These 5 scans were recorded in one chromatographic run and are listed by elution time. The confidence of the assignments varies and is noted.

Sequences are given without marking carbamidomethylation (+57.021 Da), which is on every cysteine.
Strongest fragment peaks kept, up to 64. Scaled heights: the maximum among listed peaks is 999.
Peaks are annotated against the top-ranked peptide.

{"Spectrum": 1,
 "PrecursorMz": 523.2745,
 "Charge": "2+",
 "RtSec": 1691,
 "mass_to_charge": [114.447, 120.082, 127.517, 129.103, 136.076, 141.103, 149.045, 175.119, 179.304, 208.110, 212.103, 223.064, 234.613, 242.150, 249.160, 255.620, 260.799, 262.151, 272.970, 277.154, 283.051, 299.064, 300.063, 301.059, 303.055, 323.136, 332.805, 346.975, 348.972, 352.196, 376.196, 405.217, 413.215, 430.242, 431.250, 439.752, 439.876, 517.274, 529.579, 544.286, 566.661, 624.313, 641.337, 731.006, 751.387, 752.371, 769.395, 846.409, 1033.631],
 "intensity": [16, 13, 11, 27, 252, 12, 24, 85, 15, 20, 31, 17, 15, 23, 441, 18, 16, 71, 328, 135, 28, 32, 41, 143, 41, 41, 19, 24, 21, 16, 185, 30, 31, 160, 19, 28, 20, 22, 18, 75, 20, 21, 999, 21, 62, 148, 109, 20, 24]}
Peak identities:
136.08  Y immonium
175.12  y1
212.10  internal PN
242.15  internal LQ
249.16  a2
262.15  y2
277.15  b2
376.20  y7-H2O++
405.22  b3
413.22  y4-NH3
430.24  y4
544.29  y5
624.31  y6-NH3
641.34  y6
751.39  y7-H2O
752.37  y7-NH3
769.40  y7
Proposed sequence: YLQPNPASR - 99%
Matched intensity: 72%
Measured neutral mass: 1044.534 Da

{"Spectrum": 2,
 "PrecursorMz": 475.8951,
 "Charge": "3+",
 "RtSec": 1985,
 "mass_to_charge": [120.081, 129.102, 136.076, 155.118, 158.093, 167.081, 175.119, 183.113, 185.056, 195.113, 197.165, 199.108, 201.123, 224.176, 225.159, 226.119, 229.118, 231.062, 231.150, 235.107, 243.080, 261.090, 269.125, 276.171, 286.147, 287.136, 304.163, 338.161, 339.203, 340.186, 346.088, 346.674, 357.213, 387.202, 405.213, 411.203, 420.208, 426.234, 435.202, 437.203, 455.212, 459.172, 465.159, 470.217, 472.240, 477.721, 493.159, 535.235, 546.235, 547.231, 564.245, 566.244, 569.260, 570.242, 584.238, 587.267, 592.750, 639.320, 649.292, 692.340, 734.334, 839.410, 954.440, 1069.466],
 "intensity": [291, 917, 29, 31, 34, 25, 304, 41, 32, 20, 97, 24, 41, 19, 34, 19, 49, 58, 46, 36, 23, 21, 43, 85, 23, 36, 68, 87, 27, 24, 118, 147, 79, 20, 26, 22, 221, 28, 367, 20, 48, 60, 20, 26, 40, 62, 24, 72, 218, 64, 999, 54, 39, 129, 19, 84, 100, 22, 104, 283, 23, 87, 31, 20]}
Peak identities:
120.08  F immonium
158.09  y1-NH3
175.12  y1
201.12  internal LD-CO
224.18  b2-H2O
225.16  b2-NH3
229.12  internal LD
231.06  internal DD
243.08  internal EM-H2O
261.09  internal EM
276.17  internal FK
287.14  y2-NH3
304.16  y2
338.16  y5-NH3++
339.20  b3-H2O
340.19  b3-NH3
346.09  internal DDD
346.67  y5++
357.21  b3
387.20  internal FKE-H2O
405.21  internal FKE
411.20  y6-H2O++
420.21  y6++
435.20  y3
455.21  b4-NH3
459.17  internal LDDD
470.22  parent-NH3+++
472.24  b4
477.72  y7++
493.16  internal DDDF
535.24  y8++
546.24  y4-H2O
564.25  y4
569.26  b5-H2O
570.24  b5-NH3
584.24  y9-NH3++
587.27  b5
592.75  y9++
649.29  y10++
692.34  y5
734.33  b6
839.41  y6
954.44  y7
1069.47  y8
Proposed sequence: KLDDDFKEMER - 99%
Matched intensity: 75%
Measured neutral mass: 1424.663 Da

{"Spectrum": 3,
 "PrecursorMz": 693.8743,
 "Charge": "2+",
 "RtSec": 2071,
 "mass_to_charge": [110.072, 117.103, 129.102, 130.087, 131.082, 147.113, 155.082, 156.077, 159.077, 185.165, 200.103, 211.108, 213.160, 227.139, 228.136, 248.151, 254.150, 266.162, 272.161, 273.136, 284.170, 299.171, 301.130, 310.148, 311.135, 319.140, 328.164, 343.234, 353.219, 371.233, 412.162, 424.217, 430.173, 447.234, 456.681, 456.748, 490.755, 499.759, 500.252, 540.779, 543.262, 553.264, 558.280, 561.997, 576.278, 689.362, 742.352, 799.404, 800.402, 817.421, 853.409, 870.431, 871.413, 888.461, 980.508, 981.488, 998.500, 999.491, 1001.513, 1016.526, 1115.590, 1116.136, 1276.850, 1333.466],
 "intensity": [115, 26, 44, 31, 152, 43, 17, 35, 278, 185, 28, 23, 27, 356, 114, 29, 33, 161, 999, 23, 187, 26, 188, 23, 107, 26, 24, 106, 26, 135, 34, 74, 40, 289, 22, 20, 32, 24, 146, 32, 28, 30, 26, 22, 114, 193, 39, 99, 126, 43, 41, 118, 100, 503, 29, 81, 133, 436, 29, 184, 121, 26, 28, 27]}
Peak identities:
110.07  H immonium
129.10  y1-H2O
130.09  y1-NH3
131.08  a2
147.11  y1
159.08  b2
185.17  internal LV-CO
200.10  internal QA
213.16  internal LV
228.14  internal VQ
254.15  b3-H2O
266.16  y2-H2O
272.16  b3
273.14  internal YH-CO
284.17  y2
299.17  internal VQA
301.13  internal YH
328.16  internal QAQ
343.23  a4
353.22  b4-H2O
371.23  b4
412.16  internal EYH-H2O
430.17  internal EYH
447.23  y3
499.76  y8-H2O++
500.25  y8-NH3++
576.28  y4
689.36  y5
799.40  y6-H2O
800.40  y6-NH3
817.42  y6
888.46  y7
998.50  y8-H2O
999.49  y8-NH3
1016.53  y8
1115.59  y9
Proposed sequence: SALVQAQLEYHK - 99%
Matched intensity: 79%
Measured neutral mass: 1385.734 Da

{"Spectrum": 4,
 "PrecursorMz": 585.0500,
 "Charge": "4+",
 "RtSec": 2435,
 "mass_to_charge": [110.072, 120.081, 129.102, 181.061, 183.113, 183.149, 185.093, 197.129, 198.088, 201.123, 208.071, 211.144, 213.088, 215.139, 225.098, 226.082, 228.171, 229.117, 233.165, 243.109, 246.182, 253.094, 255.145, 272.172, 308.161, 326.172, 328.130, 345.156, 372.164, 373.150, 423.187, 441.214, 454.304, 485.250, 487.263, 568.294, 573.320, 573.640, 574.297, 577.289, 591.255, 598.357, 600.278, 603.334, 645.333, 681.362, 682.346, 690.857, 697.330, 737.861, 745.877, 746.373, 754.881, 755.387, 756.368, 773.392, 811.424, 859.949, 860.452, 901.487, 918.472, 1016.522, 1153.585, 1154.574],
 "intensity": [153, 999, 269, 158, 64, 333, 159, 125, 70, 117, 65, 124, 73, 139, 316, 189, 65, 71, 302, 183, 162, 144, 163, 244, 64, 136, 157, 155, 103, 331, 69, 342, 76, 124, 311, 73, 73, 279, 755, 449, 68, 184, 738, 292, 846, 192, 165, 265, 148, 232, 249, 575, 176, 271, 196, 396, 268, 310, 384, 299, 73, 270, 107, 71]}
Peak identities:
110.07  H immonium
120.08  F immonium
225.10  b2-H2O
226.08  b2-NH3
229.12  internal ID
243.11  b2
372.16  b3-H2O
373.15  b3-NH3
485.25  b4-H2O
568.29  y9-H2O++
573.64  y14+++
577.29  y9++
600.28  b5-H2O
682.35  y11-NH3++
690.86  y11++
697.33  b6-H2O
745.88  y12-H2O++
746.37  y12-NH3++
754.88  y12++
755.39  y6-H2O
756.37  y6-NH3
773.39  b13-H2O++
811.42  y13++
859.95  y14++
860.45  y14++ isotope
901.49  y7
1016.52  y8
1153.59  y9
Proposed sequence: QNFIDPLQNLHDKDLREIQ picked at isotope +1 - 65% / QNFIDPLQ[Deamidated]NLHDKDLREIQ - 15% / Q[Deamidated]NFIDPLQNLHDKDLREIQ - 10%
Measured neutral mass: 2336.171 Da (M+1 peak)

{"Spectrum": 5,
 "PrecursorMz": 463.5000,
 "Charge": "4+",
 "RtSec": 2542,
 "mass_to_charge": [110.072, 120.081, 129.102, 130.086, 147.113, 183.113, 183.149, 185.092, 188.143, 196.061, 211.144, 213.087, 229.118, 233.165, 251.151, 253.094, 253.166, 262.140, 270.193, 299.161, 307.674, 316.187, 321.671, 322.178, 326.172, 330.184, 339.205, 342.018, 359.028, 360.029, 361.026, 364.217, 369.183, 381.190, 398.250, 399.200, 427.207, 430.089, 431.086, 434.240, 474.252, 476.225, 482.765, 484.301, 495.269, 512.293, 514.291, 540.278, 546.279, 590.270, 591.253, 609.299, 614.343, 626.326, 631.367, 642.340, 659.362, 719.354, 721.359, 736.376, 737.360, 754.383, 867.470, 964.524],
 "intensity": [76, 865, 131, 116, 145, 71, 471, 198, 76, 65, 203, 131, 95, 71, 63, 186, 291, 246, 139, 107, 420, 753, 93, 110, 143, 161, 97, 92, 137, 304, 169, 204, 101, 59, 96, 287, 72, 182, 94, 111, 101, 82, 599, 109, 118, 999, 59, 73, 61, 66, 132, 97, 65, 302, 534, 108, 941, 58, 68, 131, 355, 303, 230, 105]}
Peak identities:
110.07  H immonium
120.08  F immonium
129.10  y1-H2O
130.09  y1-NH3
147.11  y1
183.15  internal PL-CO
185.09  internal DP-CO
211.14  internal PL
213.09  internal DP
229.12  internal ID
251.15  internal LH
253.09  internal HD
262.14  y2
321.67  b5-NH3++
322.18  y8+++
326.17  internal IDP
330.18  b5++
339.21  internal PLQ
369.18  y6-NH3++
381.19  y3-H2O
399.20  y3
434.24  y7++
474.25  y8-NH3++
482.77  y8++
540.28  y9++
609.30  y5-NH3
626.33  y5
736.38  y6-H2O
737.36  y6-NH3
754.38  y6
867.47  y7
964.52  y8
Proposed sequence: [Acetyl]-VKQNFIDPLQNLHDK - 99%
Matched intensity: 49%
Measured neutral mass: 1849.971 Da

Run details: Source species: Homo sapiens. Precursors were fragmented using HCD.